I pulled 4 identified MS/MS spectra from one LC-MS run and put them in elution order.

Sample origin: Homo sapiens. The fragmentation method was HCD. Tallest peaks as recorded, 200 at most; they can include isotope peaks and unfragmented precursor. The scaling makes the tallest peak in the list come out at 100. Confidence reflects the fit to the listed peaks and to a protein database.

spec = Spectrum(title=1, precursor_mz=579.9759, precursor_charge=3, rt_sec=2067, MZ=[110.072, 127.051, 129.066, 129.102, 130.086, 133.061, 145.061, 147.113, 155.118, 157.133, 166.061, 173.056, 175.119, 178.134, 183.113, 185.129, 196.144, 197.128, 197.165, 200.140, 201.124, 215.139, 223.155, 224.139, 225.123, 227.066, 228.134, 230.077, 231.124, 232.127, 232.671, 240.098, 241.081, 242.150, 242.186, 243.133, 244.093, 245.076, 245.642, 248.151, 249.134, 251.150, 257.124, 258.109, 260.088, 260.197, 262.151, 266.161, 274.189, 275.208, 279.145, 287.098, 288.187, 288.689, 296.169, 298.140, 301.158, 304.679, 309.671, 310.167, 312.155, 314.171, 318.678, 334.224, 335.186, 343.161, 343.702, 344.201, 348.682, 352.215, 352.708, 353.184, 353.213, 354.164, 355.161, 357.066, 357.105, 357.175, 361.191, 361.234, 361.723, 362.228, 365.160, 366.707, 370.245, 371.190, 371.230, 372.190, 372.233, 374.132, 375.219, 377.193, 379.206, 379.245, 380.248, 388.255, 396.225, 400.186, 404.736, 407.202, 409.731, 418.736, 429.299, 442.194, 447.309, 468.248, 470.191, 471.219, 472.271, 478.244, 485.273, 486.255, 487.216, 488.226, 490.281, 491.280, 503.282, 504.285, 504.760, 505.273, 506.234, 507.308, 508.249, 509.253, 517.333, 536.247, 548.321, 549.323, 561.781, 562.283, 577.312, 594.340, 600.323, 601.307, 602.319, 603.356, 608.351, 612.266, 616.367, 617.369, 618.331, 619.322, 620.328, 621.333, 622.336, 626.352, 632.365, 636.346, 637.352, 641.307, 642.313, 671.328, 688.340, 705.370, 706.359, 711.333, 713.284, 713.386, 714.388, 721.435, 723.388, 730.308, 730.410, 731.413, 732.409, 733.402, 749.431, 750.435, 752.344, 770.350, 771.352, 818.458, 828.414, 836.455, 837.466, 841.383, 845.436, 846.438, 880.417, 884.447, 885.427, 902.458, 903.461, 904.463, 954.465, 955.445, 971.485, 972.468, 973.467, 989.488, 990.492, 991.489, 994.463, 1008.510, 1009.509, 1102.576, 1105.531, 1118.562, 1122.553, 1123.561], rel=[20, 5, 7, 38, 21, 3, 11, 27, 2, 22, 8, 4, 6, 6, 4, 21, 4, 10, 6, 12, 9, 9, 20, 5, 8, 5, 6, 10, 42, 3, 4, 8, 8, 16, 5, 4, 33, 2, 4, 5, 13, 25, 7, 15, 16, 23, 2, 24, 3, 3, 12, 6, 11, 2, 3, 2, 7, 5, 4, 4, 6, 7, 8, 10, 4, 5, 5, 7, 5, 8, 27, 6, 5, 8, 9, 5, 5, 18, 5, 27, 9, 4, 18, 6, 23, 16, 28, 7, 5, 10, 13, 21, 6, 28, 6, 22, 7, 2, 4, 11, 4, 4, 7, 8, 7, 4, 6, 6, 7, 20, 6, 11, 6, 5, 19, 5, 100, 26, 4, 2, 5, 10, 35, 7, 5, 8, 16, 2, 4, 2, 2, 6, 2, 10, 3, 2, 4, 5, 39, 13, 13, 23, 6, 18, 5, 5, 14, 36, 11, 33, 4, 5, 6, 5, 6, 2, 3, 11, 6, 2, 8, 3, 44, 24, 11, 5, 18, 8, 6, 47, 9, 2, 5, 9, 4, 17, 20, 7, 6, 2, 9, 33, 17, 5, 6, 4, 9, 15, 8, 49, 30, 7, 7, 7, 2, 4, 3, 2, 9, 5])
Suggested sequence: KHIQELSGDNIDQIK, probability 99%
Elemental formula: C74H124N22O26
Calculated monoisotopic mass: 1736.9057 Da
Precursor mass error: +0.1 ppm
Backbone bonds with an ion: 13 of 14
Neutral mass: 1736.906 Da
Marked peaks:
503.282  y_4
989.488  y_9
730.410  y_6
616.367  y_5
129.102  y_1-H2O
636.346  b_5
508.249  HIQE internal
902.458  y_8
244.093  DQ internal
990.492  y_9+i
379.245  b_3
371.230  y_3-NH3
147.113  y_1
361.234  b_3-H2O
504.285  y_4+i
251.150  HI internal
266.161  b_2
731.413  y_6+i
619.322  b_5-NH3
370.245  y_3-H2O
260.197  y_2
388.255  y_3
130.086  y_1-NH3
845.436  y_7
110.072  imm(H)
223.155  HI-CO internal
490.281  b_4-NH3
357.175  IDQ internal
749.431  b_6
903.461  y_8+i
371.190  IQE internal
242.150  IQ internal
260.088  SGD internal
258.109  QE internal
972.468  y_9-NH3
375.219  b_6(2+)
249.134  b_2-NH3
617.369  y_5+i
200.140  NI-CO internal
637.352  b_5+i
486.255  y_4-NH3
713.386  y_6-NH3
145.061  SG internal
374.132  SGDN internal
507.308  b_4
230.077  DN internal
971.485  y_9-H2O
836.455  b_7
1122.553  b_10
885.427  y_8-NH3
215.139  EL-CO internal
201.124  LS internal
240.098  QE-H2O internal
973.467  y_9-NH3+i
750.435  b_6+i
225.123  EL-H2O internal
318.678  b_5(2+)
846.438  y_7+i
991.489  y_9+2i
509.253  HIQE internal+i
372.190  IQE internal+i
1008.510  b_9
353.184  IQE-H2O internal
380.248  b_3+i
620.328  b_5-NH3+i
471.219  NIDQ internal
379.206  HIQ internal
366.707  b_6-NH3(2+)
485.273  y_4-H2O
287.098  GDN internal
228.134  NI internal
714.388  y_6-NH3+i
248.151  b_2-H2O
242.186  y_2-H2O
1123.561  b_10+i
343.161  DNI internal
828.414  y_7-NH3
491.280  b_4-NH3+i
372.233  y_3-NH3+i
904.463  y_8+2i
127.051  SG-H2O internal
418.736  b_7(2+)
245.642  b_4-NH3(2+)
608.351  a_5
183.113  LS-H2O internal
310.167  b_5-NH3(2+)
173.056  GD internal
1102.576  y_10
409.731  b_7-H2O(2+)
309.671  b_5-H2O(2+)
561.781  b_10(2+)
837.466  b_7+i
243.133  EL internal
504.760  b_9(2+)
1105.531  b_10-NH3
884.447  y_8-H2O
562.283  b_10(2+)+i
818.458  b_7-H2O
1009.509  b_9+i
721.435  a_6

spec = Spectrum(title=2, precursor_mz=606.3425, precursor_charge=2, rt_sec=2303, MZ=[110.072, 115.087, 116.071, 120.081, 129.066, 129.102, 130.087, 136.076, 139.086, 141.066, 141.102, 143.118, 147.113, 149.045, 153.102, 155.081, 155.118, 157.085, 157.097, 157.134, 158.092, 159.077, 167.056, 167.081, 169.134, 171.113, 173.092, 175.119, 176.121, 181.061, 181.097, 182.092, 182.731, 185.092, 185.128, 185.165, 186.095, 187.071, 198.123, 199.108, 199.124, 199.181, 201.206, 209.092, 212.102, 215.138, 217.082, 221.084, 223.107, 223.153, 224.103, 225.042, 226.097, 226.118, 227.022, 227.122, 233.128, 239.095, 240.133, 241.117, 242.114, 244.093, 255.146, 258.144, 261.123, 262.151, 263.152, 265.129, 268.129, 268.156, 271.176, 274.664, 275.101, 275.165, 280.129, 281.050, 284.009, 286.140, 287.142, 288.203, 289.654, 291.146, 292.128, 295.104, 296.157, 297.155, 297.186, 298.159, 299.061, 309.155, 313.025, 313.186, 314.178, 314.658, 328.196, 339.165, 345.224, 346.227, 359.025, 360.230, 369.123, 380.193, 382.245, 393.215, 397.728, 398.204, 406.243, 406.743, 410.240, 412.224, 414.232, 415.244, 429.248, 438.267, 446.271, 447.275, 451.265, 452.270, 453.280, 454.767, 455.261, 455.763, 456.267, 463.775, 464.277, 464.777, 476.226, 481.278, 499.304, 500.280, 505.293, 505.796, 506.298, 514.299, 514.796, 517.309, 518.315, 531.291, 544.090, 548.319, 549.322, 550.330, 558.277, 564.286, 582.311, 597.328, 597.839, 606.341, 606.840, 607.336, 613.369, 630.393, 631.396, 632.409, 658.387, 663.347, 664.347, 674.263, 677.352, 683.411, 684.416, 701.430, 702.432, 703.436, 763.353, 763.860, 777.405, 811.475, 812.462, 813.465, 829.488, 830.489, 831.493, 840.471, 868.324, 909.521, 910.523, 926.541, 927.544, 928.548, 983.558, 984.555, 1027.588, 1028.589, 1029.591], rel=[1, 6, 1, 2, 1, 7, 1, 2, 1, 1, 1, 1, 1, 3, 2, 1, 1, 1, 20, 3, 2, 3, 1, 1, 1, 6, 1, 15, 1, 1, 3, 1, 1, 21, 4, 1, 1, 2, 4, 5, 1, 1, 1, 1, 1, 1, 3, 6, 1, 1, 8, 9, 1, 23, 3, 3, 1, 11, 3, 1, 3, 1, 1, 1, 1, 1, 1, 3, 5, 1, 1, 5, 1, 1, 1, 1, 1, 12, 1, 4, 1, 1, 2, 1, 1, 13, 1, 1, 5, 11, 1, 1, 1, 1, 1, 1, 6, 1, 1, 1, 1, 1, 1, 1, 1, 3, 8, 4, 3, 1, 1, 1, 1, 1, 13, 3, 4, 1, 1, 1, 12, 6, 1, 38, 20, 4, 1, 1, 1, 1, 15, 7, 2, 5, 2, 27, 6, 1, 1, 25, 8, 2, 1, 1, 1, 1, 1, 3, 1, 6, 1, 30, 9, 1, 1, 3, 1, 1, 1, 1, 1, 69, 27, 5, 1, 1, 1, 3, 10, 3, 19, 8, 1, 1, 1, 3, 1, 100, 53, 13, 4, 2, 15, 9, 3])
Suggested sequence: SPTPQALATGIR, probability 99%
Elemental formula: C52H90N16O17
Calculated monoisotopic mass: 1210.6670 Da
Precursor mass error: +2.9 ppm
Backbone bonds with an ion: 10 of 11
Neutral mass: 1210.670 Da
Marked peaks:
926.541  y_9
701.430  y_7
927.544  y_9+i
463.775  y_9(2+)
630.393  y_6
517.309  y_5
702.432  y_7+i
226.118  PQ internal
185.092  b_2
157.097  a_2
464.277  y_9(2+)+i
829.488  y_8
1027.588  y_10
505.293  y_10-H2O(2+)
175.119  y_1
297.155  PQA internal
928.548  y_9+2i
446.271  y_4
455.261  y_9-NH3(2+)
286.140  b_3
812.462  y_8-NH3
631.396  y_6+i
1028.589  y_10+i
830.489  y_8+i
406.243  y_8-H2O(2+)
505.796  y_10-H2O(2+)+i
345.224  y_3
455.763  y_9-NH3(2+)+i
518.315  y_5+i
171.113  GI internal
268.129  b_3-H2O
199.108  PT internal
514.299  y_10(2+)
703.436  y_7+2i
406.743  y_8-H2O(2+)+i
198.123  PQ-CO internal
185.128  AL internal
288.203  y_2
464.777  y_9(2+)+2i
410.240  PQAL internal
159.077  TG internal
157.134  AL-CO internal
606.341  precursor(2+)
181.097  PT-H2O internal
1029.591  y_10+2i
227.122  PQ internal+i
813.465  y_8-NH3+i
447.275  y_4+i
811.475  y_8-H2O
398.204  TPQA internal
909.521  y_9-NH3
506.298  y_10-H2O(2+)+2i
158.092  y_1-NH3
606.840  precursor(2+)+i
143.118  GI-CO internal
298.159  PQA internal+i
186.095  b_2+i
481.278  PQALA internal
155.081  AT-H2O internal
429.248  y_4-NH3
176.121  y_1+i
287.142  b_3+i
831.493  y_8+2i
313.186  QAL internal
499.304  y_5-H2O
910.523  y_9-NH3+i
271.176  y_2-NH3
500.280  y_5-NH3
454.767  y_9-H2O(2+)
613.369  y_6-NH3
456.267  y_9-NH3(2+)+2i
258.144  a_3
415.244  y_8(2+)
328.196  y_3-NH3
141.066  TG-H2O internal
346.227  y_3+i
167.081  b_2-H2O
173.092  AT internal

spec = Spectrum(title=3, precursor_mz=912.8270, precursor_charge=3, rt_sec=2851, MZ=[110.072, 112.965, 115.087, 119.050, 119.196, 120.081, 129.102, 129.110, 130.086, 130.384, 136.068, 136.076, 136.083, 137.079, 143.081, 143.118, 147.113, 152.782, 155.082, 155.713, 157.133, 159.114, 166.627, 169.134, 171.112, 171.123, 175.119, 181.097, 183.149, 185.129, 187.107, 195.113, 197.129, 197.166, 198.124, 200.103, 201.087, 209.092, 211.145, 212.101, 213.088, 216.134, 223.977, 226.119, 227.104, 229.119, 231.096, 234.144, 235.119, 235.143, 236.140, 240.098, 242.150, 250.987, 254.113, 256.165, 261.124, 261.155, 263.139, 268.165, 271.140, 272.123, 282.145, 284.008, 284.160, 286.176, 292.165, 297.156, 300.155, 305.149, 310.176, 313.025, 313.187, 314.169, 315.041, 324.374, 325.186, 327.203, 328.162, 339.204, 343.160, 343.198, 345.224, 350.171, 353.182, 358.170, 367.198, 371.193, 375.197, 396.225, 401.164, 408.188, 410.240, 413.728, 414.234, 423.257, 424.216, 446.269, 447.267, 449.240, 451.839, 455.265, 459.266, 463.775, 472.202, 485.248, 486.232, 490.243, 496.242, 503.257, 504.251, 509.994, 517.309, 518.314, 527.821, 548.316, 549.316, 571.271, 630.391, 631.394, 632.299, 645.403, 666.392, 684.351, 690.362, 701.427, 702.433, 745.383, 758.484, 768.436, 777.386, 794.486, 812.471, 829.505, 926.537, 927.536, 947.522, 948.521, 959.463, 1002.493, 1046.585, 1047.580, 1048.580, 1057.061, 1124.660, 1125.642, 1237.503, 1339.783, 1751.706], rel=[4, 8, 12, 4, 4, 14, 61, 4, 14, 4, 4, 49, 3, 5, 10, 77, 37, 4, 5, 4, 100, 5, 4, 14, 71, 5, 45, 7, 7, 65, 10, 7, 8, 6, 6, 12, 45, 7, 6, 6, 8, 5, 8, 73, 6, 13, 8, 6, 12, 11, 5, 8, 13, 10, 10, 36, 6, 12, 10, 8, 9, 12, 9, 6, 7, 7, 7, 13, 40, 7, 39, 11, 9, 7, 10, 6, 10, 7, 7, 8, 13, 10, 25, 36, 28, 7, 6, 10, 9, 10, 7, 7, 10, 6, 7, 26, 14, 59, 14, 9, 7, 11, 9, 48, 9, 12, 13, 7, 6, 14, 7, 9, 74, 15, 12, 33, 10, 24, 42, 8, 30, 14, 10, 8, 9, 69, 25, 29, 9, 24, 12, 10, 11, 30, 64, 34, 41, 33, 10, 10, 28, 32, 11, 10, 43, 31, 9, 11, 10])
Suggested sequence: RALAAQGLPVSC[Carbamidomethyl]TAESPTPQALATGIR, probability 90%
Elemental formula: C116H198N36O38S
Calculated monoisotopic mass: 2735.4388 Da
Precursor mass error: +7.4 ppm
Backbone bonds with an ion: 9 of 26
Neutral mass: 2735.459 Da
Marked peaks:
517.309  y_5
701.427  y_7
926.537  y_9
446.269  y_4
463.775  y_9(2+)
175.119  y_1
1124.660  y_11
630.391  y_6
256.165  ALA internal
927.536  y_9+i
1047.580  b_11-NH3
829.505  y_8
702.433  y_7+i
345.224  y_3
518.314  y_5+i
424.216  PTPQ internal
297.156  PQA internal
812.471  y_8-NH3
455.265  y_9-NH3(2+)
1048.580  b_11-NH3+i
396.225  QGLP internal
343.198  LATG internal
410.240  PQAL internal
271.140  AAQ internal
690.362  b_14-NH3(2+)
313.187  QAL internal
268.165  GLP internal
631.394  y_6+i
284.160  PVS internal
327.203  ALAA internal
286.176  LAT internal
328.162  AAQG internal
198.124  b_4-NH3(2+)

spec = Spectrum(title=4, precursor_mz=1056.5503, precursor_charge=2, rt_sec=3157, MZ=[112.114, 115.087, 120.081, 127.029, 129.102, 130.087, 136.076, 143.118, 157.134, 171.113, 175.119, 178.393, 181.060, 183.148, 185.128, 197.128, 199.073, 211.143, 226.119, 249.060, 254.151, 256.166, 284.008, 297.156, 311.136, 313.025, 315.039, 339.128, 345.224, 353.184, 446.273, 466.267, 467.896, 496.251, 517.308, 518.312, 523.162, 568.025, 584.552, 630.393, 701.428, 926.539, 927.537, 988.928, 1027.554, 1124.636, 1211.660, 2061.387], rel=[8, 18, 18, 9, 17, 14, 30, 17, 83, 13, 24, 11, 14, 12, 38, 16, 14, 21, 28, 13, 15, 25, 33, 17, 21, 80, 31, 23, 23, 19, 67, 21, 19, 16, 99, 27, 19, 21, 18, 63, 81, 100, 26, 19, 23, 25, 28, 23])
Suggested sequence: [Carbamyl]-LPVSC[Carbamidomethyl]TAESPTPQALATGIR, probability 90%
Elemental formula: C89H150N26O31S
Calculated monoisotopic mass: 2111.0681 Da
Precursor mass error: +8.5 ppm
Backbone bonds with an ion: 10 of 19
Neutral mass: 2111.086 Da
Marked peaks:
926.539  y_9
517.308  y_5
157.134  AL-CO internal
701.428  y_7
446.273  y_4
630.393  y_6
185.128  AL internal
1211.660  y_12
226.119  PQ internal
518.312  y_5+i
927.537  y_9+i
1124.636  y_11
256.166  ALA internal
175.119  y_1
345.224  y_3
143.118  GI-CO internal
297.156  PQA internal
129.102  a_1
197.128  PV internal
254.151  b_2
171.113  GI internal